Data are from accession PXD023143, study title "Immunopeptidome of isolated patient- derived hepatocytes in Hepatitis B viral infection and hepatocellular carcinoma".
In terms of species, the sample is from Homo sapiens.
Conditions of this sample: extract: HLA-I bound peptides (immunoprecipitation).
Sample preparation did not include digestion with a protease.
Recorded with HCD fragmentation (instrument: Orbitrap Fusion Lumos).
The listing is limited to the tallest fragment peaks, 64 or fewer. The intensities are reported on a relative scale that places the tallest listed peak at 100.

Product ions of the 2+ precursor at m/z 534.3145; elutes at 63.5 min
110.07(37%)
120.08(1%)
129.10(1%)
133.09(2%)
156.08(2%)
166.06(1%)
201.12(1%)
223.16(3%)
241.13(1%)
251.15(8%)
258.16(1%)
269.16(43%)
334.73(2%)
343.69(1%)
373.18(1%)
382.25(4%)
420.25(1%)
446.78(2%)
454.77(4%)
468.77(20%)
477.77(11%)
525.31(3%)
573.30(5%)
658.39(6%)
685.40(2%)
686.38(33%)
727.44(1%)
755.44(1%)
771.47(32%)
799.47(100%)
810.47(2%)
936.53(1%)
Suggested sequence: TRDSLLIHL
Confidence: confident
Chemical formula: C47H82N14O14
Monoisotopic mass: 1066.6135 Da
Bonds covered: 6 of 8
Neutral mass: 1066.614 Da
Order not fixed by the main ion series: T1-R2, S4-L5
Annotated peaks:
110.07(37%) = H immonium
120.08(1%) = ?
129.10(1%) = ?
133.09(2%) = ?
156.08(2%) = ?
166.06(1%) = ?
201.12(1%) = internal-SL
223.16(3%) = ?
241.13(1%) = b2-NH3
251.15(8%) = y2-H2O
258.16(1%) = b2
269.16(43%) = y2
334.73(2%) = ?
343.69(1%) = b6++
373.18(1%) = b3
382.25(4%) = y3
420.25(1%) = ?
446.78(2%) = ?
454.77(4%) = ?
468.77(20%) = b8++
477.77(11%) = ?
525.31(3%) = precursor-H2O++
573.30(5%) = b5
658.39(6%) = a6
685.40(2%) = ?
686.38(33%) = b6
727.44(1%) = ?
755.44(1%) = ?
771.47(32%) = a7
799.47(100%) = b7
810.47(2%) = y7
936.53(1%) = b8